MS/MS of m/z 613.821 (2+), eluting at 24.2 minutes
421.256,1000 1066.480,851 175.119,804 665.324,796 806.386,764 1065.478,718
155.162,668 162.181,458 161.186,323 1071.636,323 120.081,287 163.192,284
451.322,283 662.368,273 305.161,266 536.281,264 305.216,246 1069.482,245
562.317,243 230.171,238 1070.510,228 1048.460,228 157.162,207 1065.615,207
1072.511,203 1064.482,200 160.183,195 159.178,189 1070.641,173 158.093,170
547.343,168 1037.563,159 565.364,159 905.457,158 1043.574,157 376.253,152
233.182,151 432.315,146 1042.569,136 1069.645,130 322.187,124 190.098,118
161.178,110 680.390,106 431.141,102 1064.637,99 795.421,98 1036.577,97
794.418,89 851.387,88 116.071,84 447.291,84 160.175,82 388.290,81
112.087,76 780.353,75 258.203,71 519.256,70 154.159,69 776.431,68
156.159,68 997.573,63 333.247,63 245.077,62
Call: (tmtpro)-AADEDVFR (0.99)
Mods: a TMTpro tag on the N-terminus; Calculated mass: 1225.6264 Da; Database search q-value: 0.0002; Taxon: Homo sapiens; Order taken from the database: none
Identified fragments: 112.087 imm R-NH3; 120.081 imm F; 158.093 y1-NH3; 175.119 y1; 305.161 y2-NH3; 305.216 intact tag; 322.187 y2; 376.253 b1; 421.256 y3; 431.141 ADED internal; 447.291 b2; 519.256 y4-NH3; 536.281 y4; 562.317 b3; 665.324 y5; 780.353 y6; 806.386 b5; 851.387 y7; 905.457 b6

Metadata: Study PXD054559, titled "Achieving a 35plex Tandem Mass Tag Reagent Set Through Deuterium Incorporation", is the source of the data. Sample source (organism): Homo sapiens. The study extends TMTpro isobaric tagging to a 35-plex set by adding deuterium-containing reporter variants, normalising non-deuterated and deuterated channels as separate sub-plexes joined by a bridge channel. The approach was applied to compare protein expression between human cell lines and to a cysteine chemoproteomics experiment for compounds binding Pin1 cysteine-113. Sample details: material: cells. The protease used was trypsin. Spectra were acquired by HCD fragmentation.